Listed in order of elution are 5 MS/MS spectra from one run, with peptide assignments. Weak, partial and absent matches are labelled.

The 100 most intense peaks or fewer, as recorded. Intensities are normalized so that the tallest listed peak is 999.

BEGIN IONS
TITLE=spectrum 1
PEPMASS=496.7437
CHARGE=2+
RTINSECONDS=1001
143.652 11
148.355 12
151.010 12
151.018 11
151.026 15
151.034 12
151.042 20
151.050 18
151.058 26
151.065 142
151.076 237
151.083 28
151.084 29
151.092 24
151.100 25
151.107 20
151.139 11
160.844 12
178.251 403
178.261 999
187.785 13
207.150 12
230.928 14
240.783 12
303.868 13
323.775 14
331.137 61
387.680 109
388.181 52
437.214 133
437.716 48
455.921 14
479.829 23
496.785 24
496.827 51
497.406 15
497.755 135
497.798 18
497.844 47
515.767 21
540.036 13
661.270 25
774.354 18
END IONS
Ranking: no reliable match

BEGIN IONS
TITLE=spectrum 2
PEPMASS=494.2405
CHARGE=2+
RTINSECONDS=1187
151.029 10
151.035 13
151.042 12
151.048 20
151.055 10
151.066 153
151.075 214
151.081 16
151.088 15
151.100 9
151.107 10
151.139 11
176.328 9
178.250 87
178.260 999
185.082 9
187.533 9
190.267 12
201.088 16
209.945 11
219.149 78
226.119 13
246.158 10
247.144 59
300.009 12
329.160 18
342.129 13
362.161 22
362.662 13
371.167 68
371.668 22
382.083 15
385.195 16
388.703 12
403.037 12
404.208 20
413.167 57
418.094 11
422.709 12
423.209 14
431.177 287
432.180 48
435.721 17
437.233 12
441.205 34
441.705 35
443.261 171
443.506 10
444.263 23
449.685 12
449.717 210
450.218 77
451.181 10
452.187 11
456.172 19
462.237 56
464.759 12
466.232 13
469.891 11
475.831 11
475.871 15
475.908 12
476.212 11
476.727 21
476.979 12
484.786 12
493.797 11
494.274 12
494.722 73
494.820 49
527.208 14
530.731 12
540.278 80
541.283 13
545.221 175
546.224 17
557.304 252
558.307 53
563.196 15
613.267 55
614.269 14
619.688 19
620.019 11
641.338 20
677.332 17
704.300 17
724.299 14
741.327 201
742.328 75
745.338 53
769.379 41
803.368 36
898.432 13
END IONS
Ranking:
- NKSINPDEA, probability 90%
Backbone bonds with an ion: 5 of 8
Fragment matches: y4 (431.177) | y5 (545.221) | y7 (745.338) | b4 (443.261) | b5 (557.304) | b7 (769.379) | b7++ (385.195) | b8 (898.432) | b8++ (449.717) | y2-H2O (201.088) | y4-H2O (413.167) | y5-H2O (527.208) | b2-NH3 (226.119) | b5-NH3 (540.278) | b8-NH3++ (441.205) | int. PDE (342.129) | int. NPDE (456.172) | y4 isotope (432.180) | b8-NH3++ isotope (441.705) | b4 isotope (444.263) | b8++ isotope (450.218) | b5-NH3 isotope (541.283) | y5 isotope (546.224) | b5 isotope (558.307)

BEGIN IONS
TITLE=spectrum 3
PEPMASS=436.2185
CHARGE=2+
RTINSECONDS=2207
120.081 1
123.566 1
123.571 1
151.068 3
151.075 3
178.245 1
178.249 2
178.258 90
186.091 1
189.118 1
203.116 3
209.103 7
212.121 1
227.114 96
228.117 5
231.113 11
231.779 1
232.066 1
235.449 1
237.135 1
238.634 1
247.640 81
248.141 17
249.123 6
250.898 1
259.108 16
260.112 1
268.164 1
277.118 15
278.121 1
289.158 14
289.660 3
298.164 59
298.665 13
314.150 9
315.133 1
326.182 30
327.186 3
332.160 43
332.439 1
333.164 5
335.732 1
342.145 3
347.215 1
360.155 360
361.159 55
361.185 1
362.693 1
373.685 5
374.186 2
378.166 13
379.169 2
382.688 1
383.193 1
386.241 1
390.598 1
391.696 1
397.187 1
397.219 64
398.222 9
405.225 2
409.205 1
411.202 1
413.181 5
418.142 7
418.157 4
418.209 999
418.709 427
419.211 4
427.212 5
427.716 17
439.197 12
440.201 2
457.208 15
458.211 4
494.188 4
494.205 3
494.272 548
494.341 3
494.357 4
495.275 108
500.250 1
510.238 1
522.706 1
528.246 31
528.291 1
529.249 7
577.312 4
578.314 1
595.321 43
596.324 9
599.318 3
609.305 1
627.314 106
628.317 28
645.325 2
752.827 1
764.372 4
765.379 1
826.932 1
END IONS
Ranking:
- EFTPAVHA, probability 95%
Backbone bonds with an ion: 6 of 7 | Protein match: Hemoglobin subunit alpha (HBA1, P69905)
Fragment matches: y2 (227.114) | y3 (326.182) | y4 (397.219) | y5 (494.272) | y5++ (247.640) | y6 (595.321) | y6++ (298.164) | b2 (277.118) | b3 (378.166) | b6 (645.325) | b7++ (391.696) | y2-H2O (209.103) | y6-H2O (577.312) | y6-H2O++ (289.158) | y7-H2O++ (362.693) | b2-H2O (259.108) | b3-H2O (360.155) | b4-H2O (457.208) | b5-H2O (528.246) | b6-H2O (627.314) | b7-H2O (764.372) | b7-H2O++ (382.688) | a2 (249.123) | parent-H2O++ (427.212) | int. VH (237.135) | int. PAV (268.164) | int. PAVH (405.225) | F immonium (120.081) | y2 isotope (228.117) | y5++ isotope (248.141) | b2-H2O isotope (260.112) | b2 isotope (278.121) | y6-H2O++ isotope (289.660) | y6++ isotope (298.665) | y3 isotope (327.186) | b3-H2O isotope (361.159) | b3 isotope (379.169) | b7-H2O++ isotope (383.193) | y4 isotope (398.222) | b4-H2O isotope (458.211) | y5 isotope (495.275) | b5-H2O isotope (529.249) | y6-H2O isotope (578.314) | y6 isotope (596.324) | b6-H2O isotope (628.317) | b7-H2O isotope (765.379)

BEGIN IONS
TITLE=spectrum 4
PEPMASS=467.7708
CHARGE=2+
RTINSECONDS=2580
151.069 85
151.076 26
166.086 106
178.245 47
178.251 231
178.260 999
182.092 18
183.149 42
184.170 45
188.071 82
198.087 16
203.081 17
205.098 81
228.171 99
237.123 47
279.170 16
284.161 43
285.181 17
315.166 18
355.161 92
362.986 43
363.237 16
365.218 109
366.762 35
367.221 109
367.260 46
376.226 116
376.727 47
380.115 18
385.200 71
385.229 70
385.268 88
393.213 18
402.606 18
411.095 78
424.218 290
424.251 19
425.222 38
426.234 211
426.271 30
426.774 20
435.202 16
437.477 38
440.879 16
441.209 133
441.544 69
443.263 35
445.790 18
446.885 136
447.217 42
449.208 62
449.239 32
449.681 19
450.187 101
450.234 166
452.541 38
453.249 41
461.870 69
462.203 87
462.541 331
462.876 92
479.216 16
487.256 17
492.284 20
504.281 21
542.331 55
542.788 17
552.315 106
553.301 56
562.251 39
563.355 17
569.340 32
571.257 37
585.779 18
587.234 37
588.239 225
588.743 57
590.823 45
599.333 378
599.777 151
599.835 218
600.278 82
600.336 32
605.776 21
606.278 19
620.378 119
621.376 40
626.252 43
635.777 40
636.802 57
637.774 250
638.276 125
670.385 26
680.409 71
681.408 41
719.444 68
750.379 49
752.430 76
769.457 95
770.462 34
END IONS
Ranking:
- QSVGVVKAF, probability 95%
Backbone bonds with an ion: 6 of 8 | Protein match: E3 ubiquitin-protein ligase HERC2 (HERC2, O95714)
Fragment matches: y1 (166.086) | y2 (237.123) | y3 (365.218) | y5 (563.355) | y6 (620.378) | y7 (719.444) | b3 (315.166) | b8 (769.457) | b8++ (385.229) | b2-H2O (198.087) | b4-NH3 (355.161) | b5-H2O (453.249) | b6-H2O (552.315) | b6-NH3 (553.301) | b7-H2O (680.409) | b8-NH3 (752.430) | b8-H2O++ (376.226) | b8-H2O++ isotope (376.727) | y6 isotope (621.376) | b7-H2O isotope (681.408) | b8 isotope (770.462)

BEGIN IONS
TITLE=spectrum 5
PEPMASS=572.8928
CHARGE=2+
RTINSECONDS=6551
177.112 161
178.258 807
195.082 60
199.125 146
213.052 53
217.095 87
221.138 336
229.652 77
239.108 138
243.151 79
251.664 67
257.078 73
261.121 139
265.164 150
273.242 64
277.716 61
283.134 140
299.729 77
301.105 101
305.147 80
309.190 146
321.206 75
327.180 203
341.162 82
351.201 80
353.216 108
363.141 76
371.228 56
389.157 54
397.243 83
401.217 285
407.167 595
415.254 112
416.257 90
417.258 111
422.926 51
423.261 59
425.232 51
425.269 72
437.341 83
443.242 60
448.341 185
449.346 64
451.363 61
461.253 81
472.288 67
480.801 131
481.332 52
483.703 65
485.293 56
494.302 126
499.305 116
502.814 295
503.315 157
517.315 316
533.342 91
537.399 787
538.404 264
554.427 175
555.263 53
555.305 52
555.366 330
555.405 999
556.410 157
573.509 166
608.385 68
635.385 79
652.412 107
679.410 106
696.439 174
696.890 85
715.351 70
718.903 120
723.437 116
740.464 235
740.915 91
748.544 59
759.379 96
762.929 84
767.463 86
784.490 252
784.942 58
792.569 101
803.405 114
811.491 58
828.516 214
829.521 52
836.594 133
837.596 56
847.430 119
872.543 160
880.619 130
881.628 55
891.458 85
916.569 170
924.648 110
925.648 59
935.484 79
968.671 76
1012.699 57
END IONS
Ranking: unknown

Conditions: Species of origin: Homo sapiens. Conditions of this sample: material: brain tumor tissue; clinical group: medulloblastoma; extract: HLA class I immunoprecipitation (W6/32). Measurement was carried out with no protease digestion. Instrument and fragmentation method: Orbitrap Fusion Lumos, CID.